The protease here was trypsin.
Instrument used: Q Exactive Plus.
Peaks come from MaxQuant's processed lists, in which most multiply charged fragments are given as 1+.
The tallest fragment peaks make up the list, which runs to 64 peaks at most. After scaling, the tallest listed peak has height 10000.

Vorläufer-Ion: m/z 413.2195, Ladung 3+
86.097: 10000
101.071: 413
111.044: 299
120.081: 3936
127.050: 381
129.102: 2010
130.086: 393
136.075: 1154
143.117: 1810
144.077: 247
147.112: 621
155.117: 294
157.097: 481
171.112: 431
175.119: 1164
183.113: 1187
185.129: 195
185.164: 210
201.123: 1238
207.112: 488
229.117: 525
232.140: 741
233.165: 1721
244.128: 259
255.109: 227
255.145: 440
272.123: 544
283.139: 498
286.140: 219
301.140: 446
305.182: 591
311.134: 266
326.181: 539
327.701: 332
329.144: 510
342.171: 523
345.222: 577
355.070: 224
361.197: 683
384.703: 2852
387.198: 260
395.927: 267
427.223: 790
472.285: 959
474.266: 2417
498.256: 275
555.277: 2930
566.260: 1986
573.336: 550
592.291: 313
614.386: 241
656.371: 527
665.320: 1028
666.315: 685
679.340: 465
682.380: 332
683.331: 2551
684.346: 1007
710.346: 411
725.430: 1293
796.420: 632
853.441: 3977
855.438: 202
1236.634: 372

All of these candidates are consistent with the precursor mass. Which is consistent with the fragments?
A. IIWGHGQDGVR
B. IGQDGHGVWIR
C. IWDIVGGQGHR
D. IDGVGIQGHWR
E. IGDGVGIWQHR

D fits best. b and y ions with a match: 1 for A, 2 for B, 1 for C, 11 for D and 4 for E.

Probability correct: 99%
Interpreted peaks: Imm-L/I (86.10) | Imm-Q (101.07) | internal-GV-CO (129.10) | internal-GI-CO (143.12) | internal-GV (157.10) | internal-GI (171.11) | y1 (175.12) | a2 (201.12) | b2 (229.12) | internal-DGV (272.12) | b3 (286.14) | internal-DGVG (329.14) | y5 2+ (342.17) | y2 (361.20) | y7 2+ (427.22) | y3 (498.26) | y4 (555.28) | y5-NH3 (666.32) | y5 (683.33) | y6 (796.42) | y7 (853.44)